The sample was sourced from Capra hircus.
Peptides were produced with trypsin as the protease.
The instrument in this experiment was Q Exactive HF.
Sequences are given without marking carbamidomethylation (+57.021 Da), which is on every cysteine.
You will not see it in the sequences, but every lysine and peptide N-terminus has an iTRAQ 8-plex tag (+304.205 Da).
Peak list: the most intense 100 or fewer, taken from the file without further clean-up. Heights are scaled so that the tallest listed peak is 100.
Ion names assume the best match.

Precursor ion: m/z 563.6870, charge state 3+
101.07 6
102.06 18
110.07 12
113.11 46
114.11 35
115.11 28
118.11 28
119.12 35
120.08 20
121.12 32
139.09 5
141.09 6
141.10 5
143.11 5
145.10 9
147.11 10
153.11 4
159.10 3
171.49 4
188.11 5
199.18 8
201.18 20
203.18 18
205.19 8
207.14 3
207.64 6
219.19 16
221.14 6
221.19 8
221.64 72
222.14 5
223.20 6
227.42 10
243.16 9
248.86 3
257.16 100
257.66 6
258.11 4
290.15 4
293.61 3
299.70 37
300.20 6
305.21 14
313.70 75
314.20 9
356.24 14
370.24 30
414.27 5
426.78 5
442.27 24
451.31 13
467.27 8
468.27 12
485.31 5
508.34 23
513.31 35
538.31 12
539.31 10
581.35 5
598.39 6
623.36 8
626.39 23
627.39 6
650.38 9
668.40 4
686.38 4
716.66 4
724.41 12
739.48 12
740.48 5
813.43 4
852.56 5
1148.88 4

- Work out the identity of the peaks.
  110.07 (imm(H)), 113.11 (reporter), 114.11 (reporter), 115.11 (reporter), 118.11 (reporter), 119.12 (reporter), 121.12 (reporter), 221.64 (b_1++), 222.14 (b_1++ M+1), 257.16 (b_2++), 257.66 (b_2++ M+1), 305.21 (cleaved tag), 313.70 (b_3++), 314.20 (b_3++ M+1), 370.24 (b_4++), 414.27 (a_1), 426.78 (b_5++), 442.27 (b_1), 451.31 (y_1), 485.31 (a_2), 508.34 (y_2), 513.31 (b_2), 598.39 (a_3), 623.36 (y_3), 626.39 (b_3), 627.39 (b_3 M+1), 724.41 (y_4), 739.48 (b_4), 740.48 (b_4 M+1), 852.56 (b_5)

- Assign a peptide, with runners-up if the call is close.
  1. HAIILLTDGK [99%]

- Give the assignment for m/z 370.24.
  m/z 370.24, ion b_4++, the first 4 residues (HAII), charge 2+.